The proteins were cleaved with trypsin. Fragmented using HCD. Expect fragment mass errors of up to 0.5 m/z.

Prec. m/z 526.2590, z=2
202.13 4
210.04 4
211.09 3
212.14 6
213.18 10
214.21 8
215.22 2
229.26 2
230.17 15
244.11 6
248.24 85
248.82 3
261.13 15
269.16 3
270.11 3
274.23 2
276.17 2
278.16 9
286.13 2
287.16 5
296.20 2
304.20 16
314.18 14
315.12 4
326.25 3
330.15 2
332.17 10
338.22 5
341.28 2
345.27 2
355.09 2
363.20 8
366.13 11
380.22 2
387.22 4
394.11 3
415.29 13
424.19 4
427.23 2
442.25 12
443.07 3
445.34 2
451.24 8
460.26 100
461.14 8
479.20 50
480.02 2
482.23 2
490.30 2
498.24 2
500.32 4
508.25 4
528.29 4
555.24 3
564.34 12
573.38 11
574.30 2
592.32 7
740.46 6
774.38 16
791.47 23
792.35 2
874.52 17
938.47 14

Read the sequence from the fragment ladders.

Precursor m/z 526.2590 at 2+ works out to 1050.503 Da neutral mass.

Beginning at water plus a proton (19.018), read the y ions from the C-terminus:
y2 248.24: +229.22 = a gap that may be D + N, or K/Q + T (this step gives no order)
y3 363.20: +114.96 = D
y4 460.26: +97.06 = P
y5 573.38: +113.12 = L/I
y 791.47: +218.09 = a gap that may be A + F, or A + M(+15.99), or M + S (this step gives no order)
y 938.47: +147.00 = perhaps F, or M(+15.99)
Last y -> MH+ (whole peptide): 113.04 = L/I

b series, N-terminal end first, starting from the mass of a proton (1.007):
b2 261.13: +260.12 = a gap that may be E + M, or F + L/I, or L/I + M(+15.99), or P + Y (this step gives no order)
b 479.20: +218.07 = a gap that may be A + F, or A + M(+15.99), or M + S (this step gives no order)
b 592.32: +113.12 = L/I

These steps get as far as L(147.00 Da)(218.07 Da)LPD(229.22 Da), leaving the gaps open. I and L are not distinguished.

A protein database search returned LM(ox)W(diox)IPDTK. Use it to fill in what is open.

147.00 = M(ox) (calculated 147.035)
218.07 = W(diox) (calculated 218.069)
229.22 = TK (calculated 229.143)
Its calculated mass is 1050.506 Da, and the precursor gives 1050.503.

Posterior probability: 90%
Fragment assignments:
y4: 460.26
y2: 248.24
b3: 479.20
y6: 791.47
y6-17: 774.38
y2-18: 230.17
b2: 261.13
y7: 938.47
y4-18: 442.25
a4: 564.34
y5: 573.38
y5-18^2: 278.16
a3: 451.24
y3: 363.20
b4: 592.32
y5^2: 287.16
y4-18 13C: 443.07
y6 13C: 792.35
y3-18: 345.27
b3 13C: 480.02